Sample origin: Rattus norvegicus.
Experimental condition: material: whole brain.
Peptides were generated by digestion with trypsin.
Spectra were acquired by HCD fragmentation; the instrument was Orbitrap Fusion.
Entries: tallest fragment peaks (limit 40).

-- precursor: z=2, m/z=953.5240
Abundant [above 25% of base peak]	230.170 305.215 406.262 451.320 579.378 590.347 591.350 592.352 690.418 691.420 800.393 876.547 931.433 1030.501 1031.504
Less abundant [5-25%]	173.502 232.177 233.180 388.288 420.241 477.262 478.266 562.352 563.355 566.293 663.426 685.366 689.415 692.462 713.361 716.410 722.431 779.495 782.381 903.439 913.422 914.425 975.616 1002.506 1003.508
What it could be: {"[TMTpro]-TC[Carbamidomethyl]FSMVPSLQK[TMTpro]": 0.99}
PTMs: a TMTpro tag on the N-terminus, carbamidomethylation on C2 and a TMTpro tag on K11
Theoretical neutral mass: 1905.0349 Da
Error: -0.8 ppm
Intensity explained: 54%
Cleavages seen: 10 of 10
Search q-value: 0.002
Organism: Rattus norvegicus
Precursor neutral mass: 1905.033 Da
Residues whose order the peaks leave open: none
Marked peaks: 451.320 y1, 579.378 y2, 692.462 y3, 779.495 y4, 876.547 y5, 975.616 y6, 406.262 b1, 566.293 b2, 713.361 b3, 800.393 b4, 931.433 b5, 1030.501 b6, 562.352 y2-NH3, 782.381 b4-H2O, 913.422 b5-H2O, 685.366 a3, 903.439 a5, 1002.506 a6, 305.215 whole tag, 914.425 b5-H2O M+1